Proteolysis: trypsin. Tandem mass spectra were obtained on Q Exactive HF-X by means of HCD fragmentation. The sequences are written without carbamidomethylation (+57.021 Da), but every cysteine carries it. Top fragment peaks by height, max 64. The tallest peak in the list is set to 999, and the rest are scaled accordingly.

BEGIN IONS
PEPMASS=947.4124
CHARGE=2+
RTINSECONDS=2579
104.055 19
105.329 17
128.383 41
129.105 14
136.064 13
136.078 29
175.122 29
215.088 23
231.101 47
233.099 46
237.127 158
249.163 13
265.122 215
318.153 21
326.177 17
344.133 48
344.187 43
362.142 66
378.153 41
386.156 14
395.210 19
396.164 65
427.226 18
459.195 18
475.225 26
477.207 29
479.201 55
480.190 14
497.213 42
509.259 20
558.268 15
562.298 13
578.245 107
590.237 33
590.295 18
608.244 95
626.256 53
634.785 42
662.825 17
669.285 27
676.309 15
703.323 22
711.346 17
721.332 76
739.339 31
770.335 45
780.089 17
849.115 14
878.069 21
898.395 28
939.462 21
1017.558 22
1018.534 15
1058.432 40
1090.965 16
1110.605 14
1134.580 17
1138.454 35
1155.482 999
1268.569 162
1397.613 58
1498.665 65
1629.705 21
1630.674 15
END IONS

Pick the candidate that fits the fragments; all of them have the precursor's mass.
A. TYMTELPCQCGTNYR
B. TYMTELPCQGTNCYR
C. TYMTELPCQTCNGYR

TYMTELPCQTCNGYR (C). Totals of matched b and y ions: 16 for A, 16 for B and 18 for C.

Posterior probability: 99%
Ions assigned: {"175.122": "y1+", "395.210": "y3+", "509.259": "y4+", "669.285": "y5+", "770.335": "y6+", "898.395": "y7+", "1058.432": "y8+", "1155.482": "y9+", "578.245": "y9++", "1268.569": "y10+", "634.785": "y10++", "1397.613": "y11+", "1498.665": "y12+", "1629.705": "y13+", "265.122": "b2+", "396.164": "b3+", "497.213": "b4+", "626.256": "b5+", "739.339": "b6+", "1138.454": "y9-NH3+", "378.153": "b3-H2O+", "479.201": "b4-H2O+", "608.244": "b5-H2O+", "721.332": "b6-H2O+", "237.127": "a2+", "711.346": "a6+", "215.088": "internal MT-H2O", "231.101": "internal TE", "233.099": "internal MT", "326.177": "internal TEL-H2O", "344.133": "internal MTE-H2O", "344.187": "internal TEL", "362.142": "internal MTE", "386.156": "internal PCQ", "475.225": "internal MTEL", "104.055": "Imm-M", "136.078": "Imm-Y"}